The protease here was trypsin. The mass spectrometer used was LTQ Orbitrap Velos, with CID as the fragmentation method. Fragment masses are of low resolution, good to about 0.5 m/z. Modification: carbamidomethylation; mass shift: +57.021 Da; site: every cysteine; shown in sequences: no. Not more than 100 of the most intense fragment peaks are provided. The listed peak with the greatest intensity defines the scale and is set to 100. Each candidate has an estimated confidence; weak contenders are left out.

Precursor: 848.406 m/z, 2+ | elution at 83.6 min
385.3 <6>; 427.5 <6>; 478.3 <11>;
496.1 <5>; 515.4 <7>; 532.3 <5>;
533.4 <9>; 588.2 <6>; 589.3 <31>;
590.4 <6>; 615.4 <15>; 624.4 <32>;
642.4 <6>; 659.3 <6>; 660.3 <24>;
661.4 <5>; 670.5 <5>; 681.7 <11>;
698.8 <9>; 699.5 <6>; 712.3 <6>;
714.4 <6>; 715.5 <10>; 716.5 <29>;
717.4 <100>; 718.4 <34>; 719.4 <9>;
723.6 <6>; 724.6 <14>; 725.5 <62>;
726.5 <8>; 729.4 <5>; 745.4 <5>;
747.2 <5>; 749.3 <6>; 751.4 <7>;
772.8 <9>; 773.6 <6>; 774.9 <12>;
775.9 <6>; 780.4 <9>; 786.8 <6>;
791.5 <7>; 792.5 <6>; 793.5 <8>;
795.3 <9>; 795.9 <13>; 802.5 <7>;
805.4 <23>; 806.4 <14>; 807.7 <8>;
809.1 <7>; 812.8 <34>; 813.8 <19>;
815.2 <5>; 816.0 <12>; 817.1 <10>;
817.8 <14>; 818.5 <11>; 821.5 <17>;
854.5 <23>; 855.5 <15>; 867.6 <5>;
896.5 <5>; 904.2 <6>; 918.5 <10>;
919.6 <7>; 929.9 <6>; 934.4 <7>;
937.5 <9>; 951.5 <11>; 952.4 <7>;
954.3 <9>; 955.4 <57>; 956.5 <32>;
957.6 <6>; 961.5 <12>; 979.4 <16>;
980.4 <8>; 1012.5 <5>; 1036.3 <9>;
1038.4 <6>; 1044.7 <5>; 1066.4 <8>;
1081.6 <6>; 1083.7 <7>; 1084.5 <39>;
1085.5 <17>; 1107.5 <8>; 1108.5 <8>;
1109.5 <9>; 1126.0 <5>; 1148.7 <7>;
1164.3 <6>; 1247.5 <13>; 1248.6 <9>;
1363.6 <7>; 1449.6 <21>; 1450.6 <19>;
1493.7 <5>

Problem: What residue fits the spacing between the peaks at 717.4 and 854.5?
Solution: Gap: 137.1 | Match: histidine (H) | Residue mass: 137.1

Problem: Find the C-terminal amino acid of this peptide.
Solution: That is arginine (R).

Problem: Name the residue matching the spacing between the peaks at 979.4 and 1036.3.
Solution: Observed difference: 56.9. Matching residue: glycine (G). Residue mass: 57.0.

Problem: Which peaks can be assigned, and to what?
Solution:
385.3	y3 +SIR[+10.0083]
532.3	y4 +F
589.3	y5 +G
660.3	y6 +A
717.4	y7 +G
854.5	y8 +H
955.4	y9 +T
478.3	y9^2
1084.5	y10 +E
1247.5	y11 +Y
624.4	y11^2
1449.6	y13 +SD
725.5	y13^2
774.9	y14^2 +V
979.4	b8
1036.3	b9 +G
1107.5	b10 +A
937.5	y9-H2O
615.4	y11-H2O^2
716.5	y13-H2O^2
1493.7	b14-H2O
590.4	y5 M+1
661.4	y6 M+1
718.4	y7 M+1
855.5	y8 M+1
956.5	y9 M+1
980.4	b8 M+1
1085.5	y10 M+1
1248.6	y11 M+1
1450.6	y13 M+1

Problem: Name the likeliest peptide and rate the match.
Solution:
1. FVSDYETHGAGFSIR[+10.0083] 99%

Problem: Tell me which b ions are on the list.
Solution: b8, b9 and b10.

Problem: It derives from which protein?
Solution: Neuropilin-1 (NRP1, O14786), residues 123 to 137.

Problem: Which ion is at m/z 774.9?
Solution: That's y14^2 at m/z 774.9, in other words the last 14 residues (VSDYETHGAGFSIR), charge 2+.